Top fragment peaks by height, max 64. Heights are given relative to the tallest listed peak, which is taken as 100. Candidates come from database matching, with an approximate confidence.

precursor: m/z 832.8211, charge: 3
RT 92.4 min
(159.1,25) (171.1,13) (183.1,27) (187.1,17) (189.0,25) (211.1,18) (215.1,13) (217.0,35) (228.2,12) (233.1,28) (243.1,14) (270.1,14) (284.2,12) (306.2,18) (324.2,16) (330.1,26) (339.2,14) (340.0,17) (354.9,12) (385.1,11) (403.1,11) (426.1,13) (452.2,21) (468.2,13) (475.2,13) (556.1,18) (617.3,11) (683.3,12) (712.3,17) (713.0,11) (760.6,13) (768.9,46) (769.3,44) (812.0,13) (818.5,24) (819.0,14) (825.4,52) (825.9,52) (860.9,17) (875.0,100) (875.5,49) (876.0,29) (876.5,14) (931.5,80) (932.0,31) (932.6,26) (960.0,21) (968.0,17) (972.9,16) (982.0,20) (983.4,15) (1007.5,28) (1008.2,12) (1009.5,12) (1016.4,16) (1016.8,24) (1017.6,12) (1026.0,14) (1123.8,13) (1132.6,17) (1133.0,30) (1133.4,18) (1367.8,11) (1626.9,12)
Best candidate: LPLQSVKMLVVRGDIVLTSVDTL
How sure: 99%
Modified residues: none; Elemental formula: C112H198N28O33S; Precursor error: +0.7 ppm; Share of listed intensity explained: 40%; Cleavages seen: 11 of 22; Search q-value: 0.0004; Neutral mass: 2495.441 Da; Residues the ladder does not order: L1-P2, S5-R12, G13-D14, V20-D21, T22-L23
Annotation:
233.1  y2
211.1  b2
324.2  b3
452.2  b4
683.3  b12 2+
768.9  b14 2+
825.9  b15 2+
875.0  b16 2+
931.5  b17 2+
982.0  b18 2+
1026.0  b19 2+
1133.0  b21 2+
215.1  y2-H2O
330.1  y3-H2O
617.3  y6-H2O
306.2  b3-H2O
1016.8  b19-H2O 2+
1123.8  b21-H2O 2+
183.1  a2

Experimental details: Enzyme used for proteolysis: trypsin. For these spectra the fragmentation method was HCD. Fragment tolerance: 0.5 m/z.